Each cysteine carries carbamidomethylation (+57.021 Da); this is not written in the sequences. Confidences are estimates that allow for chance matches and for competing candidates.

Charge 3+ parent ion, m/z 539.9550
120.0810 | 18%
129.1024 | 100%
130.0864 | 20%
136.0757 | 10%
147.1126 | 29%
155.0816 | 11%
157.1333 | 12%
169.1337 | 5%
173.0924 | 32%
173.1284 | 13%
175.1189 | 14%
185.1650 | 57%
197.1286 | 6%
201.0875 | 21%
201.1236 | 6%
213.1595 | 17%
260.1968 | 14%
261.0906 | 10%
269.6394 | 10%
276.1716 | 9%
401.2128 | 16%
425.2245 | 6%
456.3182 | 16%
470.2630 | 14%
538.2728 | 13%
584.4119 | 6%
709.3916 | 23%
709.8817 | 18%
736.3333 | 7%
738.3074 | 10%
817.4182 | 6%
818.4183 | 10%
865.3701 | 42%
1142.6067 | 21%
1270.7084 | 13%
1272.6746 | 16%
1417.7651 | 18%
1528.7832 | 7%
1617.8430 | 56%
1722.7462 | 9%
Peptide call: AEFKADQEDKPVLK
Assignment confidence: almost certain, 99%
Alternative assignments: none
Molecular formula: C72H116N18O24 | Monoisotopic mass: 1616.8410 Da | Matched intensity: 55% | Bond coverage: 7 of 13 | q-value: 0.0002 | Source protein: Sodium/potassium-transporting ATPase subunit alpha (NEMVEDRAFT_v1g186331, A7S6M1) | Protein positions: 459-472 | Taxon: Nematostella vectensis | Neutral mass: 1616.843 Da | Residues whose order the peaks leave open: A1-E2, A5-D9, P11-V12
Peak labels: y1-H2O = 129.1024, precursor = 1617.8430, a2 = 173.0924, y1 = 147.1126, y12 2+ = 709.3916, y10 = 1142.6067, b2 = 201.0875, y1-NH3 = 130.0864, y12 = 1417.7651, immonium F = 120.0810, y4 = 456.3182, y8-NH3 2+ = 470.2630, y2 = 260.1968, y11 = 1270.7084, y13-H2O = 1528.7832, y5 = 584.4119

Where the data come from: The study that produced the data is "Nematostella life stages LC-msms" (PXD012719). This sample is of Nematostella vectensis origin. The enzyme used for digestion was trypsin. Spectrometer: Q Exactive. Charge deconvolution was applied to those fragments whose charge was readable.